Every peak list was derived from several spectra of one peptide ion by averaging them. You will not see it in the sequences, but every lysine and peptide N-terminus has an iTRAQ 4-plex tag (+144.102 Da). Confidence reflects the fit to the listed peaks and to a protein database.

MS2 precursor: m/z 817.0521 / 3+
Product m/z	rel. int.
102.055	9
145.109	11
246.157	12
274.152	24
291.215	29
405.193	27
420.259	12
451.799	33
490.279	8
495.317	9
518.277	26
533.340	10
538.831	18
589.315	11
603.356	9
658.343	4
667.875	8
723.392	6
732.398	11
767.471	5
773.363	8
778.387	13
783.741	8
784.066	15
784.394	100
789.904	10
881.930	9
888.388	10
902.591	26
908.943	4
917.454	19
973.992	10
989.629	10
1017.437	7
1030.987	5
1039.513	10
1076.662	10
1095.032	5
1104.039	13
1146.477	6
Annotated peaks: {"immonium E": 102.055, "intact tag": 145.109, "a1": 246.157, "b1": 274.152, "y1": 291.215, "b2": 405.193, "y2": 420.259, "y5++": 451.799, "a3": 490.279, "y6++": 495.317, "b3": 518.277, "y3": 533.340, "y7++": 538.831, "b4": 589.315, "y8++": 603.356, "b5-H3PO4": 658.343, "y9++": 667.875, "y10-H2O++": 723.392, "y10++": 732.398, "b6-H3PO4": 773.363, "precursor-H3PO4+++": 784.394, "y11++": 789.904, "y13-H3PO4++": 881.930, "b7-H3PO4": 888.388, "y5": 902.591, "y14-H3PO4++": 917.454, "y15-H3PO4++": 973.992, "y6": 989.629, "b8-H3PO4": 1017.437, "b16-H3PO4++": 1030.987, "y16-H3PO4++": 1039.513, "y7": 1076.662, "b9-H3PO4": 1146.477}
Proposed peptide: EMLAS[Phospho]DDEEESSPKIEK
Assignment confidence: almost certain, 99%
Alternatives: none in contention
Formula: C91[13C]9H166N22[15N]3O41PS; Theoretical neutral mass: 2448.1344 Da; Share of listed intensity explained: 89%; Bond coverage: 14 of 16; Source protein: Nexilin (Nexn, Q7TPW1); Taxon: Mus musculus; Order taken from the database: S5-D6, P13-K14

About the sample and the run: Source species: Mus musculus. Fragmentation = HCD.